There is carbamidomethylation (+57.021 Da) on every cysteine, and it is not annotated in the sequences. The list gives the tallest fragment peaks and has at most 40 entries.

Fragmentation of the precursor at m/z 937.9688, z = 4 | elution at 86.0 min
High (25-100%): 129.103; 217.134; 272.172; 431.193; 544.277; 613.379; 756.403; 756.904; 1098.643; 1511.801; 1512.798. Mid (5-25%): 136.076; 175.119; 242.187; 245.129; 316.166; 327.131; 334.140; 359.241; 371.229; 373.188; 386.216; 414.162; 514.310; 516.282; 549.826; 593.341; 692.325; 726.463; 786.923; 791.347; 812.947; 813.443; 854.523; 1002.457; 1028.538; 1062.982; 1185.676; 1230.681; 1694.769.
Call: LKEQECDVKDYGDLPFADIPNDSPFQIVKNPR selected as M+1
Match probability: 0.65
Runners-up: LKEQ[Deamidated]ECDVKDYGDLPFADIPNDSPFQIVKNPR (0.20)
Organism: Homo sapiens | Precursor neutral mass: 3747.846 Da (M+1 peak)
Assignments, assuming the first:
int. PFAD	431.193
y13++ 13C	756.904
y13+ 13C	1512.798
y13++	756.403
y13+	1511.801
y2+	272.172
y9+	1098.643
y5+	613.379
int. PFADI	544.277
int. PF-CO	217.134
y6+	726.463
y1+	175.119
int. PF	245.129
y4+	514.310
y3+	386.216
immonium Y	136.076
int. PND	327.131
b2+	242.187
int. PNDS	414.162
y10+	1185.676
y9++	549.826
int. PFA	316.166
y14++ 13C	813.443
int. FAD	334.140
y7+	854.523
y10++	593.341
b3+	371.229
b8+	1002.457
y14++	812.947
int. PFQ	373.188

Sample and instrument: Sample: Homo sapiens. Sample details: clinical group: histologically normal; time: fetal; material: liver; extract: basic reversed-phase peptide fractionation; method: basic reversed-phase fractionation, LTQ Orbitrap Elite; fraction: 19. Cleavage enzyme: trypsin. Fragmentation was carried out by HCD.